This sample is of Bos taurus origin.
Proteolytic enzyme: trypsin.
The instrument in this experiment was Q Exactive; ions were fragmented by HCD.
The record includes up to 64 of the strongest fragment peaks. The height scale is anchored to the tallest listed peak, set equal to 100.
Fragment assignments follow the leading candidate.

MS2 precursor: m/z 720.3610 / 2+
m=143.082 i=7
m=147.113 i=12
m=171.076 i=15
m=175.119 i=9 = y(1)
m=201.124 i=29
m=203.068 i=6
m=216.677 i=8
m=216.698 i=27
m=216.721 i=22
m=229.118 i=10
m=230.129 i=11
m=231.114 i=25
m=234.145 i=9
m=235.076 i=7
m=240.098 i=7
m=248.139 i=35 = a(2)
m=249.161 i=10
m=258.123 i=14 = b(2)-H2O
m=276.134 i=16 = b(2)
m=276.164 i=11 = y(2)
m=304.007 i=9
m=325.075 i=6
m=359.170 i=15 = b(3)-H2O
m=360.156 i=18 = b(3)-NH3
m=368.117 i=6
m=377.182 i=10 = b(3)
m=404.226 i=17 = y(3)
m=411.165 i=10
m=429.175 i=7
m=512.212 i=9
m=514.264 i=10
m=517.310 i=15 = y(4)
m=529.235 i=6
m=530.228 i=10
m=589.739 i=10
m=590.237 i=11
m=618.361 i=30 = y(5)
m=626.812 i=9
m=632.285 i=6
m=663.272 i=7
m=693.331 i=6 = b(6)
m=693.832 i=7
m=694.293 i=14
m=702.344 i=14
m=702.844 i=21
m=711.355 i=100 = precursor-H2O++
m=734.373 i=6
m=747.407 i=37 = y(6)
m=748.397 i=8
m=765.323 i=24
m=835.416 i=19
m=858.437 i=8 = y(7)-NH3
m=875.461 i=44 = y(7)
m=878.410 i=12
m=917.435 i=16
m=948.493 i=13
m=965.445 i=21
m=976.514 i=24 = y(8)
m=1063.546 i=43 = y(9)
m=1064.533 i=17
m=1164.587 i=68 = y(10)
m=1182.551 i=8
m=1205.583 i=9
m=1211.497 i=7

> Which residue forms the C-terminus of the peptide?
Arginine, R.

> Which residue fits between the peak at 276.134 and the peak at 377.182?
Difference 101.048, in line with threonine (T) (residue mass 101.048).

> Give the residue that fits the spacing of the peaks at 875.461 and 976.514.
Taking the difference yields 101.053, in agreement with threonine (T), residue mass 101.048.

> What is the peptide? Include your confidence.
  QFTSTQETLQTR (prob. 99%)

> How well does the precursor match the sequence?
The calculated m/z equals 720.3599; accordingly, the error equals +1.5 ppm.

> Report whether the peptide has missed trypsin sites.
None.

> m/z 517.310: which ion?
You are looking at y(4) at m/z 517.310, which corresponds to the last 4 residues (LQTR), charge 1+.